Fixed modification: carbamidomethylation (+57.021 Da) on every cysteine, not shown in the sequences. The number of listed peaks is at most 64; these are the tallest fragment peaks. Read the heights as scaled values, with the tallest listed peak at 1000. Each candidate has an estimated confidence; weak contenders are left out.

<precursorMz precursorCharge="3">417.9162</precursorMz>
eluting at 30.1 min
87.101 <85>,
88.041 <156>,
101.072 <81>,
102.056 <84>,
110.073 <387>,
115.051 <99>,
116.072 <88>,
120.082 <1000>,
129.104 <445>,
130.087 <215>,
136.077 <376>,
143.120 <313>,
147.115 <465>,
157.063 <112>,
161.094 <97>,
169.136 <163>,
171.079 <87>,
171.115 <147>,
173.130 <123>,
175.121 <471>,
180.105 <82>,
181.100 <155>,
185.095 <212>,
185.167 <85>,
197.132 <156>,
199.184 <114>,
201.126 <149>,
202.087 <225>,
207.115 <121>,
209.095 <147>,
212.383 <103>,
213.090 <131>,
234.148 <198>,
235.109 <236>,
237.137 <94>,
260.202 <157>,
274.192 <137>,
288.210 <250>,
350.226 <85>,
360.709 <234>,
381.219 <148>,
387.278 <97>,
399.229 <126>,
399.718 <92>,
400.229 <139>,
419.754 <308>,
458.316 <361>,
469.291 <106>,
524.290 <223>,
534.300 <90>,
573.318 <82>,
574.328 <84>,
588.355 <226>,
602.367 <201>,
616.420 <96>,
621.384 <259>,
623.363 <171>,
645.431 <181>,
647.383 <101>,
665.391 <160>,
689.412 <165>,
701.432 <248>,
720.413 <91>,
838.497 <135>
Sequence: SINVHGDLLRK
Probability: 0.98
Modified residues: none; Chemical formula: C54H94N18O16; Monoisotopic mass: 1250.7095 Da; Mass error: +13.8 ppm; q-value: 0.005; Protein: Exophilin-5 (EXPH5, Q8NEV8); Organism: Homo sapiens
Peak labels: {"imm D": 88.04, "imm H": 110.07, "y1-H2O": 129.10, "y1-NH3": 130.09, "y1": 147.12, "a2": 173.13, "b2": 201.13, "y7^2": 419.75, "y8^2": 469.29, "y6": 701.43, "y7": 838.50}

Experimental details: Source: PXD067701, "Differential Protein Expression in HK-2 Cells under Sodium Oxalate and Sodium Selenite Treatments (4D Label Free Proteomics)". The sample was obtained from Homo sapiens. The sample: strain: HK-2; material: cells; treatment: sodium oxalate. Protease for the digest: trypsin. Mass spectrometer Q Exactive, fragmentation HCD.